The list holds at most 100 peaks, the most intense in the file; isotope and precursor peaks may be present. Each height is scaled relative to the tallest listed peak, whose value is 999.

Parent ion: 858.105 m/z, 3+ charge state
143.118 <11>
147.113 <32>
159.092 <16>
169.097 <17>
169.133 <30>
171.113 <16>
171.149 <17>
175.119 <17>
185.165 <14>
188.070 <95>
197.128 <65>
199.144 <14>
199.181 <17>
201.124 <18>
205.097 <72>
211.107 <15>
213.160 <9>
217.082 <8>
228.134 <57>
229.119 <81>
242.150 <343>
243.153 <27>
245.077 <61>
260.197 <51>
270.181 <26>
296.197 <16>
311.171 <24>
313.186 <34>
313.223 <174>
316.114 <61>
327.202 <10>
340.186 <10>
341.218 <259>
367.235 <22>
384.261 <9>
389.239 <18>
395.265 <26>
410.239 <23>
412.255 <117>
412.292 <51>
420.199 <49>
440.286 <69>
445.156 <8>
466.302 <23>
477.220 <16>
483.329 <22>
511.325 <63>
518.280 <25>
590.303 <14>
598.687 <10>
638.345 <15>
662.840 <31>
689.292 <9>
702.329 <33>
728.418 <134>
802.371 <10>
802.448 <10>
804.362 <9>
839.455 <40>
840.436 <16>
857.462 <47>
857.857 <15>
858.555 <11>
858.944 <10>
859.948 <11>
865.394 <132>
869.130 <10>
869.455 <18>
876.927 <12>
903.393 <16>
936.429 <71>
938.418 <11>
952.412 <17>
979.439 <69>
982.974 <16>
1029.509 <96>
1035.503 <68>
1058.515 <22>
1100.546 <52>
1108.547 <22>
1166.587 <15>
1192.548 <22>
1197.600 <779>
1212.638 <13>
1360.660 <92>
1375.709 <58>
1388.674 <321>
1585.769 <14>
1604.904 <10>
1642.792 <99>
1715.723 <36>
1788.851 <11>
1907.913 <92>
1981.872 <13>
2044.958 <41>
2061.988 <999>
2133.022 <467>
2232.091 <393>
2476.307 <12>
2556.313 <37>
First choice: AGLVVAPGHQGPQYPAGDEPLEEIK
Certainty: very high
Formula: C115H178N30O37 | Theoretical neutral mass: 2571.2969 Da | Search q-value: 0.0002 | Neutral mass: 2571.293 Da
Identified fragments:
ion	m/z
int. GL-CO	143.118
y1	147.113
int. AP	169.097
int. GL	171.113
int. VV-CO	171.149
int. LV-CO	185.165
int. VV	199.144
int. LV	213.160
int. DE-CO	217.082
b3	242.150
b3 iso1	243.153
int. DE	245.077
y2	260.197
int. GLV	270.181
a4	313.223
int. EPL	340.186
b4	341.218
int. VVAP	367.235
y3	389.239
a5	412.292
int. PGHQ	420.199
b5	440.286
int. PGHQG	477.220
a6	483.329
b6	511.325
y4	518.280
y11-H2O^2	590.303
y6	728.418
y7-H2O	839.455
y7-NH3	840.436
y16-H2O^2	876.927
y18^2	982.974
y9	1029.509
y10	1100.546
y11	1197.600
b13	1212.638
y12	1360.660
b14	1375.709
y14	1585.769
y15	1642.792
y17	1907.913
y19-NH3	2044.958
y19	2061.988
y20	2133.022
y21	2232.091

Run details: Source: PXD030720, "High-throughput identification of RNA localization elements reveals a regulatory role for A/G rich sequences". Material from Mus musculus was analysed. The study identifies RNA sequence elements in mouse 3′ UTRs that direct transcripts to neurites, using a massively parallel reporter assay in neuronal cell lines. Proteins binding the identified localization elements were found by pull-down with desthiobiotinylated RNA probes from lysates of differentiated CAD or N2a cells, followed by LC-MS/MS. The sample: material: RNA pull-down eluate from differentiated neuronal cell lysate; extract: desthiobiotinylated RNA affinity purification. Digestion: trypsin. Mass spectrometer used: Q Exactive HF. Fragments with a clear isotope pattern were recalculated as singly charged ions.